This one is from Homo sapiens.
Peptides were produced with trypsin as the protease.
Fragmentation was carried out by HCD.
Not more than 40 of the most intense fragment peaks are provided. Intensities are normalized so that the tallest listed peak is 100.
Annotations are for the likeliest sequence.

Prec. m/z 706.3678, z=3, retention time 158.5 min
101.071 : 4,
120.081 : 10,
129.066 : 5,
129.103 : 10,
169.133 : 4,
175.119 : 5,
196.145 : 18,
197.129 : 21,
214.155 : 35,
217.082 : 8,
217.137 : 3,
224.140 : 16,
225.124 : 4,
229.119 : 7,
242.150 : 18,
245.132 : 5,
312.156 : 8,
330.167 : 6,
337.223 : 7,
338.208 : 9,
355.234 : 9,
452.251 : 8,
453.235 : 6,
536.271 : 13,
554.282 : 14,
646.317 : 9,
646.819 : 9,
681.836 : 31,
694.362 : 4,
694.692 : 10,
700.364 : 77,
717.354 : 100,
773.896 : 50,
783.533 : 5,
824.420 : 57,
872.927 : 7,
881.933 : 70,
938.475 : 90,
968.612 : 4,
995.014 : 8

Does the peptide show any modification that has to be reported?
Yes. Modification list: carbamidomethylation on C9.

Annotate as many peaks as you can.
101.071 a1, 175.119 y1, 214.155 a2, 217.082 DT internal, 217.137 ML-CO internal, 224.140 b2-H2O, 225.124 b2-NH3, 229.119 LD internal, 242.150 b2, 245.132 ML internal, 312.156 LDT-H2O internal, 330.167 LDT internal, 337.223 b3-H2O, 338.208 b3-NH3, 355.234 b3, 452.251 b4-H2O, 453.235 b4-NH3, 554.282 b5-NH3, 646.317 y10 2+, 646.819 y10 2+ iso1, 681.836 y11 2+, 700.364 p-H2O 3+, 717.354 y12 2+, 773.896 y13 2+, 824.420 y14 2+, 872.927 y15-H2O 2+, 881.933 y15 2+, 938.475 y16 2+, 995.014 y17 2+

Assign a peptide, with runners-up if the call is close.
{"QLLDTIAAC[+57.0215]EEMLRQLGR": 0.99}

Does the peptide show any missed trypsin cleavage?
1, located after R14.

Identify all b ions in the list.
b2 and b3.